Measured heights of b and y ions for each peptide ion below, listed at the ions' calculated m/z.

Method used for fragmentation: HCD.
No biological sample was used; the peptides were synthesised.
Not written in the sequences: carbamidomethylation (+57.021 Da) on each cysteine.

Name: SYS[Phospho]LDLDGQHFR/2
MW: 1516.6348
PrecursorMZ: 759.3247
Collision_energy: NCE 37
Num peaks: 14
175.119 330 y1
251.103 190 b2
322.187 260 y2
380.180 60 y6²⁺
418.101 50 b3
436.722 30 y7²⁺
459.246 220 y3
494.236 40 y8²⁺
587.305 90 y4
644.326 999 y5
759.353 729 y6
872.437 629 y7
987.464 849 y8
1100.548 180 y9

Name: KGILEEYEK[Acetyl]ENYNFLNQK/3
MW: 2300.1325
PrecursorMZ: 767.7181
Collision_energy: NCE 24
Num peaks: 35
147.113 130 y1
275.171 180 y2
299.208 90 b3
325.187 10 y5²⁺
389.214 729 y3
412.292 200 b4
417.224 10 b7²⁺
463.740 90 y7²⁺
502.298 470 y4
520.762 70 y8²⁺
541.334 230 b5
566.798 310 b9²⁺
585.283 40 y9²⁺
631.319 200 b10²⁺
649.367 529 y5
670.377 330 b6
688.341 230 b11²⁺
734.857 20 y11²⁺
763.410 999 y6
769.872 529 b12²⁺
816.389 20 y12²⁺
826.894 130 b13²⁺
833.440 350 b7
900.428 450 b14²⁺
926.473 599 y7
956.970 20 b15²⁺
962.483 609 b8
1013.991 20 b16²⁺
1040.516 619 y8
1078.021 40 b17²⁺
1132.589 390 b9
1169.559 330 y9
1261.631 270 b10
1339.664 50 y10
1375.674 160 b11

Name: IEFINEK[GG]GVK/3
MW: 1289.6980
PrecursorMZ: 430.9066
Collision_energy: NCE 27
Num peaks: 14
147.113 340 y1
243.134 629 b2
246.181 70 y2
303.203 410 y3
390.202 230 b3
394.717 40 y6²⁺
451.259 150 y7²⁺
503.286 50 b4
524.793 220 y8²⁺
545.341 280 y4
674.383 340 y5
746.372 40 b6
788.426 999 y6
901.510 280 y7

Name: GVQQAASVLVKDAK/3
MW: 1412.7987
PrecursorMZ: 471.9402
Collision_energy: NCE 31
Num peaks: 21
147.113 463 y1
157.097 573 b2
218.150 999 y2
280.674 37 y5²⁺
285.156 146 b3
333.177 146 y3
337.216 49 y6²⁺
386.750 85 y7²⁺
430.266 280 y8²⁺
461.272 292 y4
465.785 366 y9²⁺
501.303 548 y10²⁺
560.340 378 y5
565.332 231 y11²⁺
629.362 146 y12²⁺
634.354 73 b13²⁺
673.424 487 y6
772.493 146 y7
859.525 366 y8
930.562 171 y9
1001.599 219 y10

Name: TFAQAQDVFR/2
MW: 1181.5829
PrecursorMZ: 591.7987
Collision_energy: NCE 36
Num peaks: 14
175.119 200 y1
249.123 559 b2
320.160 100 b3
322.187 130 y2
421.256 330 y3
448.219 20 b4
519.256 40 b5
536.283 160 y4
647.315 70 b6
664.341 280 y5
735.378 789 y6
863.437 360 y7
934.474 999 y8
1081.542 20 y9

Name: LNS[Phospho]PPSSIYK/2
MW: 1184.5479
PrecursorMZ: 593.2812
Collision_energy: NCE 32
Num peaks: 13
147.113 200 y1
228.134 300 b2
310.176 220 y2
347.692 30 y6²⁺
395.133 170 b3
396.219 270 y7²⁺
423.260 30 y3
510.292 60 y4
597.324 150 y5
694.377 759 y6
791.430 999 y7
958.428 90 y8
1072.471 40 y9

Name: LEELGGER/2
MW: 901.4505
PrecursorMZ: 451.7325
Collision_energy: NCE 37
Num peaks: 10
175.119 480 y1
243.134 649 b2
266.148 20 y5²⁺
304.162 30 y2
361.183 110 y3
372.177 120 b3
418.204 969 y4
531.289 749 y5
660.331 999 y6
789.374 430 y7

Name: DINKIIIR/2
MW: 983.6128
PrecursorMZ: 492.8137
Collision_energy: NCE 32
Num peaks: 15
175.119 219 y1
229.118 246 b2
288.203 110 y2
321.737 55 y5²⁺
343.161 55 b3
378.758 370 y6²⁺
401.287 588 y3
435.300 123 y7²⁺
471.256 55 b4
514.371 876 y4
584.340 96 b5
642.466 493 y5
697.424 55 b6
756.509 999 y6
810.508 27 b7

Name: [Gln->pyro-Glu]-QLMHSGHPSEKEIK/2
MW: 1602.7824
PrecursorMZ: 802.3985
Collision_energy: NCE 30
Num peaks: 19
147.113 260 y1
260.197 649 y2
389.239 220 y3
493.223 400 b4
517.334 180 y4
580.255 340 b5
608.282 160 b11²⁺
624.820 230 y11²⁺
637.276 120 b6
672.804 999 b12²⁺
690.340 160 y12²⁺
729.346 859 b13²⁺
774.335 869 b7
830.462 919 y7
967.521 150 y8
1024.542 260 y9
1087.463 250 b10
1111.574 480 y10
1344.600 180 b12

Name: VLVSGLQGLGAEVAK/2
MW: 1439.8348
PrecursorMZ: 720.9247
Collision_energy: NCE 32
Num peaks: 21
147.113 50 y1
213.160 999 b2
218.150 110 y2
312.228 100 b3
317.218 80 y3
399.260 30 b4
436.745 20 y9²⁺
446.261 80 y4
456.282 50 b5
517.298 50 y5
565.314 10 y12²⁺
569.366 30 b6
574.320 240 y6
614.848 10 y13²⁺
687.404 60 y7
744.425 320 y8
872.484 130 y9
985.568 60 y10
1042.589 150 y11
1129.621 320 y12
1228.690 120 y13

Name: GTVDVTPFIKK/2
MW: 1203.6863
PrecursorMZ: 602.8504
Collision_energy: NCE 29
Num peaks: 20
147.113 80 y1
159.076 190 b2
258.145 30 b3
275.208 180 y2
367.234 10 y6²⁺
373.172 270 b4
388.292 60 y3
416.768 40 y7²⁺
472.240 80 b5
474.282 120 y8²⁺
523.816 400 y9²⁺
535.360 40 y4
573.288 50 b6
574.340 50 y10²⁺
632.413 559 y5
733.461 669 y6
817.409 10 b8
832.529 410 y7
947.556 999 y8
1046.625 230 y9

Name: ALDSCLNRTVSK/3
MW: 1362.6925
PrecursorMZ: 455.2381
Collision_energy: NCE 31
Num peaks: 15
147.113 150 y1
185.128 180 b2
234.145 360 y2
300.155 30 b3
333.213 30 y3
409.248 20 y7²⁺
434.261 30 y4
489.263 150 y8²⁺
532.779 430 y9²⁺
590.293 999 y10²⁺
646.835 140 y11²⁺
704.405 170 y6
817.489 170 y7
977.520 60 y8
1064.552 20 y9

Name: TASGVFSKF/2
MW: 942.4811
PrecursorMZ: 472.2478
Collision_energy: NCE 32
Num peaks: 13
166.086 240 y1
173.092 999 b2
260.124 90 b3
294.181 450 y2
314.179 20 y5²⁺
317.146 50 b4
381.213 400 y3
416.214 50 b5
528.282 509 y4
627.350 100 y5
684.372 190 y6
771.404 759 y7
842.441 130 y8